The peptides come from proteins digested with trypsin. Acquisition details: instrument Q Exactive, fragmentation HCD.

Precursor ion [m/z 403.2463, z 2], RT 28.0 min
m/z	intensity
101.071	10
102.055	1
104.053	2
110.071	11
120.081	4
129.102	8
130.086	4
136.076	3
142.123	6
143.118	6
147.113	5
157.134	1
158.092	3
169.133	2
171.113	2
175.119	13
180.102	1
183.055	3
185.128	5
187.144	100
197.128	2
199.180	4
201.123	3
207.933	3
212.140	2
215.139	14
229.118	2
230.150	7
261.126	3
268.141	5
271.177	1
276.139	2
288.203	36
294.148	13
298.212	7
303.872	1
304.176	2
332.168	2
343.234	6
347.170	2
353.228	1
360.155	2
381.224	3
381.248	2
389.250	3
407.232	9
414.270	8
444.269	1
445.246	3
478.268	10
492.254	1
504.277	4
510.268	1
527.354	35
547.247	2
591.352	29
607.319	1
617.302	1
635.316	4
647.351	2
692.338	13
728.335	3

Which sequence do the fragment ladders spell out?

The precursor at m/z 403.2463, charge 2+, has a neutral mass of 804.478 Da.

y series, read from the C-terminus, starting from water plus a proton (19.018):
y1 147.113: +128.095 = K
y2 294.148: +147.035 = M(+15.99)
y3 407.232: +113.084 = L/I
y4 478.268: +71.036 = A
y5 591.352: +113.084 = L/I
How far from the last y ion to MH+? 214.13 = possibly L/I + T

So far the sequence reads [gap 214.13]LALM[Oxidation]K, with masses in place of the unread parts. Leu and Ile weigh the same, so both are written L.

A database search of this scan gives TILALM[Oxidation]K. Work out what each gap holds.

TI accounts for the 214.13 gap (calc. 214.132).
The peptide's calculated mass is 804.478 Da.

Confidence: 99%
What each peak is: 104.053 (imm(M)) | 129.102 (y_1-18) | 130.086 (y_1-17) | 147.113 (y_1) | 157.134 (internal LA-28) | 185.128 (internal LA) | 187.144 (a_2) | 197.128 (b_2-18) | 215.139 (b_2) | 230.150 (y_2-64) | 261.126 (internal LM[Oxidation]) | 276.139 (y_2-18) | 294.148 (y_2) | 298.212 (internal ILA) | 343.234 (y_3-64) | 381.248 (b_4-18) | 407.232 (y_3) | 414.270 (y_4-64) | 445.246 (internal LALM[Oxidation]) | 478.268 (y_4) | 527.354 (y_5-64) | 591.352 (y_5)